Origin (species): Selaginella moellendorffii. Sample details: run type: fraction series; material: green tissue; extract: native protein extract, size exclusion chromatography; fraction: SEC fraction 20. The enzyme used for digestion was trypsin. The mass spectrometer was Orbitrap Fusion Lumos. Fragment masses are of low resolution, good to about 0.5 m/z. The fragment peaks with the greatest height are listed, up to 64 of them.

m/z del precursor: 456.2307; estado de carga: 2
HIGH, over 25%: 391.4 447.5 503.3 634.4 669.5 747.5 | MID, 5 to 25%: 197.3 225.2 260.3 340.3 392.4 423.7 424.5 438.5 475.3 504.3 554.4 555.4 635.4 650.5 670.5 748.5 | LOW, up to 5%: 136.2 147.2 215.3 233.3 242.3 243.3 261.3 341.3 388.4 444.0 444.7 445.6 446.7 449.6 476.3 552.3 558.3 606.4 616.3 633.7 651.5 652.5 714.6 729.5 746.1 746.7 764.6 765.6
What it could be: {"EIDYMLK": 0.98}
Molecular formula: C41H66N8O13S
Theoretical neutral mass: 910.4470 Da
Mass error: -0.2 ppm
Share of listed intensity explained: 80%
Bonds covered: 5 of 6
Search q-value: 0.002
From protein: Ribulose bisphosphate carboxylase small subunit, chloroplastic (RBCS, D8RKP5)
Protein's organism: Selaginella moellendorffii
Order not shown by the fragments: E1-I2
Assignments: y1 147.2; b2-H2O 225.2; y2 260.3; b3-H2O 340.3; y3 391.4; y3 iso1 392.4; parent-H2O^2 447.5; b4-H2O 503.3; b4-H2O iso1 504.3; y4 554.4; y4 iso1 555.4; b5-H2O 634.4; b5-H2O iso1 635.4; y5 669.5; y5 iso1 670.5; b6-H2O 747.5; b6-H2O iso1 748.5